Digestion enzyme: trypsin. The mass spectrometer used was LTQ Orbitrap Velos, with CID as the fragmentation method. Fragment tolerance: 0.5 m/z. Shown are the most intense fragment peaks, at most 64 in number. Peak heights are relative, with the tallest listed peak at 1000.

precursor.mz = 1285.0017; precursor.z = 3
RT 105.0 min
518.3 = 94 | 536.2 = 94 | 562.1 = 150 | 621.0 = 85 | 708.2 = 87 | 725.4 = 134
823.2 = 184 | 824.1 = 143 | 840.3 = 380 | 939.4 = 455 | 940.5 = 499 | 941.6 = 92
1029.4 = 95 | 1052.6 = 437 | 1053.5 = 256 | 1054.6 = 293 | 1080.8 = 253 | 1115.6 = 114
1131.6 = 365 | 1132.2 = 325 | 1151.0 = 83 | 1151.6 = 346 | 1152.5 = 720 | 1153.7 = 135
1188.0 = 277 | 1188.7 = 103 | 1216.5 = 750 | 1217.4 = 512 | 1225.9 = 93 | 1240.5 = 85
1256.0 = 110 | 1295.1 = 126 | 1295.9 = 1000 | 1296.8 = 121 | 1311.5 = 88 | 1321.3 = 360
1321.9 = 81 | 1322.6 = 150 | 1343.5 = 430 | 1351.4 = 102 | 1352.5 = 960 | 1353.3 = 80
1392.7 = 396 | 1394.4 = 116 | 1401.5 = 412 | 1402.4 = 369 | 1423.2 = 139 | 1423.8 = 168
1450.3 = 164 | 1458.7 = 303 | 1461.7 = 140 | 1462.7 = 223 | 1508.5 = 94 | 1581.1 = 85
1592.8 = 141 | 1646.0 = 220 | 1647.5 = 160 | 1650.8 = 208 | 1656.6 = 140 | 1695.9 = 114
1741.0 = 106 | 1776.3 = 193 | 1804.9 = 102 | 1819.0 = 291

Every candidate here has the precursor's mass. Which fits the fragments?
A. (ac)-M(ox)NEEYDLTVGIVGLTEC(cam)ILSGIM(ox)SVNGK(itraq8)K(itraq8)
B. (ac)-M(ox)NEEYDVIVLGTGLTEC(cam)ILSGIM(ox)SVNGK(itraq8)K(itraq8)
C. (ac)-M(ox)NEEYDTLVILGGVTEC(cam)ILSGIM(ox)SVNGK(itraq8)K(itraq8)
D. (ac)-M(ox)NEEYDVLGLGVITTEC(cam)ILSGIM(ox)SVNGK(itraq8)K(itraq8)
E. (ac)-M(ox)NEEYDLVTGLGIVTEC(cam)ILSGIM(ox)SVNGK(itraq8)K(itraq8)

B. Matches (b and y ions) = 16 for A, 22 for B, 14 for C, 16 for D and 16 for E.

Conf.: high, 99%
Peak assignments: 562.1 b4, 621.0 y6^2, 708.2 b5-17, 725.4 b5, 823.2 y10^2 or b6-17, 840.3 b6, 939.4 b7, 940.5 y3, 941.6 y3 isotope, 1052.6 b8, 1053.5 b8 isotope, 1054.6 y4, 1080.8 y14^2, 1131.6 y15^2, 1151.6 b9, 1188.0 y16^2, 1216.5 y17^2, 1295.1 y19^2, 1401.5 y21^2, 1461.7 b13-18, 1462.7 b13-17, 1592.8 b14, 1741.0 y11-17, 1804.9 b16-18